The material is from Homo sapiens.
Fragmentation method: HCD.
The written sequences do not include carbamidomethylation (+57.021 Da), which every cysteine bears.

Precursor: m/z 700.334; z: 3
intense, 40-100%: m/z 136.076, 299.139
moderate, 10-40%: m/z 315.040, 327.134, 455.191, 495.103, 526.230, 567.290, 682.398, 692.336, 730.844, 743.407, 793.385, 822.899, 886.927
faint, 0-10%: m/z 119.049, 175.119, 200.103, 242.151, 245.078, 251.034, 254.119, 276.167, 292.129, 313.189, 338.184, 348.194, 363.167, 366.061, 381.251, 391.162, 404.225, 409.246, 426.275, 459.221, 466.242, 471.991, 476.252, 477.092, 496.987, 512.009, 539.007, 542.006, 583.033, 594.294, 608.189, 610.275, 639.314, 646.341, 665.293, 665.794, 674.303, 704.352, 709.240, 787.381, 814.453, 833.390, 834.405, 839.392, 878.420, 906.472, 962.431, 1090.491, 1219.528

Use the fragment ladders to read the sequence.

Precursor record: m/z 700.334 | charge 3+ | neutral mass 2097.980 Da.

Reading the y ions from the C-terminus, with water plus a proton (19.018) as the start:
y1 175.119: +156.101 = R
y2 276.167: +101.048 = T
y3 404.225: +128.058 = Q
y4 567.290: +163.065 = Y
y5 704.352: +137.062 = H
y6 833.390: +129.038 = E
y7 962.431: +129.041 = E
y8 1090.491: +128.060 = Q
y9 1219.528: +129.037 = E
Going from the last y ion to the whole peptide (MH+): 879.46 = an open gap

b ions, from the N-terminus, starting at a proton (1.007):
b2 327.134: +326.127 = a gap consistent with Y + Y
b3 455.191: +128.057 = Q
b4 526.230: +71.039 = A
b5 639.314: +113.084 = L/I

Across the two ladders, b 639.314 to the complement of y 1219.528: 241.15 = possibly L/I + Q (order not shown)

The steps fix (326.127 Da)QAL(241.15 Da)EQEEHYQTR, where a mass stands for residues that they leave open. L = Leu or Ile.

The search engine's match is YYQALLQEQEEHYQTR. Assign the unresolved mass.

The gap of 326.127 is YY, calculated 326.127.
The gap of 241.15 is LQ, calculated 241.143.
The peptide's calculated mass is 2097.976 Da.

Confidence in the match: 0.99
Fragment matches:
136.076	imm Y
175.119	y1
200.103	internal-QA
242.151	internal-LQ
276.167	y2
292.129	internal-YQ
299.139	a2
313.189	internal-QAL
327.134	b2
363.167	internal-YQA
404.225	y3
426.275	internal-QALL
455.191	b3
476.252	internal-YQAL
526.230	b4
567.290	y4
610.275	y9^2+
639.314	b5
665.293	y10-H2O^2+
665.794	y10-NH3^2+
674.303	y10^2+
704.352	y5
730.844	y11^2+
787.381	y12^2+
822.899	y13^2+
833.390	y6
839.392	b13-H2O^2+
878.420	y14-NH3^2+
886.927	y14^2+
962.431	y7
1090.491	y8
1219.528	y9